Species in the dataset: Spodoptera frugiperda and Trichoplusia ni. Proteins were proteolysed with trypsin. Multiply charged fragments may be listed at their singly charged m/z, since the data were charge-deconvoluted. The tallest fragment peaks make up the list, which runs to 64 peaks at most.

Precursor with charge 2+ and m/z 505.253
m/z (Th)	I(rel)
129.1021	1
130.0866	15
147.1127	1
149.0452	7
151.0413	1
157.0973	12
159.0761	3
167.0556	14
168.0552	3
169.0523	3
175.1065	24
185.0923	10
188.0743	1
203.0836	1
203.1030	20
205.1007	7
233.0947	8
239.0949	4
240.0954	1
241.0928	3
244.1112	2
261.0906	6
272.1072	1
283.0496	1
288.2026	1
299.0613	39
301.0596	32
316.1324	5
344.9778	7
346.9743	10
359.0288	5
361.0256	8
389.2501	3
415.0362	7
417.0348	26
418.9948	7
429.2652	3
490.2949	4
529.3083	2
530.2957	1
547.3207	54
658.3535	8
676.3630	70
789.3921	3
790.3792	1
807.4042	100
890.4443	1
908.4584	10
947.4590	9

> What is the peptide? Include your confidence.
TTMEGTTLR 99%

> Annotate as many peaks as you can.
159.0761 int GT, 175.1065 a2, 185.0923 b2-H2O, 203.1030 b2, 205.1007 int TM-CO, 233.0947 int TM, 261.0906 int ME, 288.2026 y2, 316.1324 b3-H2O, 389.2501 y3, 490.2949 y4, 529.3083 y5-H2O, 530.2957 y5-NH3, 547.3207 y5, 658.3535 y6-H2O, 676.3630 y6, 789.3921 y7-H2O, 790.3792 y7-NH3, 807.4042 y7, 890.4443 y8-H2O, 908.4584 y8